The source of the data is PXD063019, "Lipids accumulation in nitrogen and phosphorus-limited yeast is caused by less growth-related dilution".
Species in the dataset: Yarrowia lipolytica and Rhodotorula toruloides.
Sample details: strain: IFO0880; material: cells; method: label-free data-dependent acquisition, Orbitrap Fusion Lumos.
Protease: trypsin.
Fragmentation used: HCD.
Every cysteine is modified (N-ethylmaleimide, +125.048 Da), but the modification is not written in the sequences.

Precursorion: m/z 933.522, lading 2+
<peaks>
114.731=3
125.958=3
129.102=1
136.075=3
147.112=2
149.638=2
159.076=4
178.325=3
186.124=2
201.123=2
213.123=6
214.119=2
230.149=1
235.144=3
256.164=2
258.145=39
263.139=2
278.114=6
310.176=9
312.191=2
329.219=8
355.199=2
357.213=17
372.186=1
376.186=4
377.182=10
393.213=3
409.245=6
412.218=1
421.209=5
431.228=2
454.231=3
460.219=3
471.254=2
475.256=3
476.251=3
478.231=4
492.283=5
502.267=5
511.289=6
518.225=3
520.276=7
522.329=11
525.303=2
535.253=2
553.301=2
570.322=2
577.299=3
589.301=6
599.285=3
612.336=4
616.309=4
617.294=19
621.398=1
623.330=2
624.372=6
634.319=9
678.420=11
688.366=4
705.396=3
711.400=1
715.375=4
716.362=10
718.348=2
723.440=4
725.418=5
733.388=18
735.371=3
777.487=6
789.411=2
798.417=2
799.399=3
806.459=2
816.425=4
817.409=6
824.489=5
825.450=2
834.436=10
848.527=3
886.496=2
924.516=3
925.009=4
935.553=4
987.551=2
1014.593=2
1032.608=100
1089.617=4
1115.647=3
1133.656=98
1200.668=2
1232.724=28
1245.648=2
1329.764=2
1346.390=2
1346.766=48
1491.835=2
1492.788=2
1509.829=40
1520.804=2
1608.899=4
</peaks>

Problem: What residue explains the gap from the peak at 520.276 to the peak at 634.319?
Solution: Observed 114.043, residue mass 114.043, matched to asparagine (N).

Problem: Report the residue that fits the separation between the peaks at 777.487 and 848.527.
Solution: Difference 71.040, in line with alanine (A) (residue mass 71.037).

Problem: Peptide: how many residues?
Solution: It contains 18 residues.

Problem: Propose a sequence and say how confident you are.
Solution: TGVVYNVTPSAVGVIVYK (confidence 99%)

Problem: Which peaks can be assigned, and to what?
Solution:
129.102 → y1-H2O
136.075 → Y immonium
147.112 → y1
159.076 → b2
186.124 → int NV-CO
201.123 → int VT
214.119 → int NV
230.149 → a3
235.144 → int VY-CO
256.164 → int GVV
258.145 → b3
263.139 → int VY
278.114 → int YN
310.176 → y2
329.219 → a4
355.199 → int PSAV
357.213 → b4
377.182 → int VYN
409.245 → y3
412.218 → int NVTP
476.251 → int VVYN
478.231 → int YNVT
492.283 → a5
502.267 → b5-H2O
511.289 → int PSAVGV
520.276 → b5
522.329 → y4
616.309 → b6-H2O
617.294 → b6-NH3
621.398 → y5
634.319 → b6
678.420 → y6
705.396 → a7
715.375 → b7-H2O
716.362 → b7-NH3
733.388 → b7
777.487 → y7
816.425 → b8-H2O
817.409 → b8-NH3
834.436 → b8
848.527 → y8
924.516 → precursor-H2O 2+
925.009 → precursor-NH3 2+
935.553 → y9
1014.593 → y10-H2O
1032.608 → y10
1115.647 → y11-H2O
1133.656 → y11
1232.724 → y12
1245.648 → b13
1346.766 → y13
1509.829 → y14
1608.899 → y15

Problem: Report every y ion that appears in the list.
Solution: y1, y2, y3, y4, y5, y6, y7, y8, y9, y10, y11, y12, y13, y14 and y15.

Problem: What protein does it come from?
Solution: RHTO0S19e02322g1_1 (FGENESH: predicted gene_13.216, A0A061BL35, Rhodotorula toruloides), residues 61 to 78.

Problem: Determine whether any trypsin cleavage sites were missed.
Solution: The peptide contains none.